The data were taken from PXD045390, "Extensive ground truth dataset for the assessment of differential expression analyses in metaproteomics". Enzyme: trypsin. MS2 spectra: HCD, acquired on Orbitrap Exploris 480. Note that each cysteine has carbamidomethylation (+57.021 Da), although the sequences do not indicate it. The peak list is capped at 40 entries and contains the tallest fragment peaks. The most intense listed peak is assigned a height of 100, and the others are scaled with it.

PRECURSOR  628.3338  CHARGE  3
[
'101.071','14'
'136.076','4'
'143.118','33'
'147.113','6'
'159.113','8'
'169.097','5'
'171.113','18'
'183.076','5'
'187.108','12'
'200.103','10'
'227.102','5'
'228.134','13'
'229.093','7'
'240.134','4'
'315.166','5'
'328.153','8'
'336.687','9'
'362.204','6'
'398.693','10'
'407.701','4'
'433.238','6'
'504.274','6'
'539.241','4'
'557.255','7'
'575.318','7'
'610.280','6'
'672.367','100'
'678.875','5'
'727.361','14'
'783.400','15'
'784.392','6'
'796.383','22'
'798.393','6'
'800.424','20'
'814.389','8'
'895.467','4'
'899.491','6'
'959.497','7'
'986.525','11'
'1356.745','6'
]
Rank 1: AVPETASAAVSVQPAAASGAK [very strong]
Precursor error: -0.0 ppm; Backbone bonds with an ion: 12 of 20; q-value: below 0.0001
Peak labels: 101.071 = imm. Q, 143.118 = a2+, 147.113 = y1+, 159.113 = int VS-CO, 169.097 = int PA, 171.113 = b2+, 187.108 = int VS, 227.102 = int PE, 228.134 = int VQ, 240.134 = int PAA, 315.166 = int SVQ, 328.153 = int PET, 336.687 = y8++, 362.204 = y4+, 433.238 = y5+, 504.274 = y6+, 557.255 = int PETASA, 575.318 = y7+, 672.367 = y8+, 727.361 = b8+, 783.400 = y9-NH3+, 798.393 = b9+, 800.424 = y9+, 899.491 = y10+, 986.525 = y11+